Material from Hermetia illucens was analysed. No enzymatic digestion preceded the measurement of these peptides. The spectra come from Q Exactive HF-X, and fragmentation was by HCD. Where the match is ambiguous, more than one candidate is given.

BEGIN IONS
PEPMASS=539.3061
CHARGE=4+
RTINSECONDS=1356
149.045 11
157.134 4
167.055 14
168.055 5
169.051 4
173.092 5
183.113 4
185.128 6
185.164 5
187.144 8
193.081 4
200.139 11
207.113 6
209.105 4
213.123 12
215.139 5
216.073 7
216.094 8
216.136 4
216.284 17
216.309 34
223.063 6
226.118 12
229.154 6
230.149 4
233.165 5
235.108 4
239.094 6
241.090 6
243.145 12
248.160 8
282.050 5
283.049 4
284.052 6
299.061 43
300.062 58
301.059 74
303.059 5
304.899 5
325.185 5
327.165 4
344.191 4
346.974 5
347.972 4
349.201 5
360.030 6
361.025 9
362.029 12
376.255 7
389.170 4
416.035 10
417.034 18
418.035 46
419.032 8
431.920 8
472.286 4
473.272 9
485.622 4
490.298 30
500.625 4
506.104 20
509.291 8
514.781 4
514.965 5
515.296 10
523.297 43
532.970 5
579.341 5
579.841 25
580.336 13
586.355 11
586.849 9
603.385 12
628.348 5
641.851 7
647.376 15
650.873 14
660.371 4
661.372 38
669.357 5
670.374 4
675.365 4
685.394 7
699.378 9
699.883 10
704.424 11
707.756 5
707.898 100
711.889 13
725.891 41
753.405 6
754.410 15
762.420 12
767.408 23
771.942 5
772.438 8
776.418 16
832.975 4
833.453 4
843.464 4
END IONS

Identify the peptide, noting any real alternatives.
LFKQRRTDLYETINKTK, secure, 99%

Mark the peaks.
m/z 230.149: y2-H2O
m/z 233.165: a2
m/z 248.160: y2
m/z 344.191: internal-NKT
m/z 349.201: b8³⁺
m/z 376.255: y3
m/z 472.286: y4-H2O
m/z 473.272: y4-NH3
m/z 490.298: y4
m/z 514.781: b8-NH3²⁺
m/z 523.297: b8²⁺
m/z 579.841: b9²⁺
m/z 586.355: y5-NH3
m/z 603.385: y5
m/z 661.372: b10²⁺
m/z 704.424: y6
m/z 725.891: b11²⁺
m/z 767.408: b12-H2O²⁺
m/z 776.418: b12²⁺

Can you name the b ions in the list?
b8, b9, b10, b11 and b12.

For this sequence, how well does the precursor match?
Since the calculated m/z is 539.3062, the error works out to -0.2 ppm.

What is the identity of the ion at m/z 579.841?
Peak at m/z 579.841, assigned b9²⁺: the first 9 residues (LFKQRRTDL), charge 2+.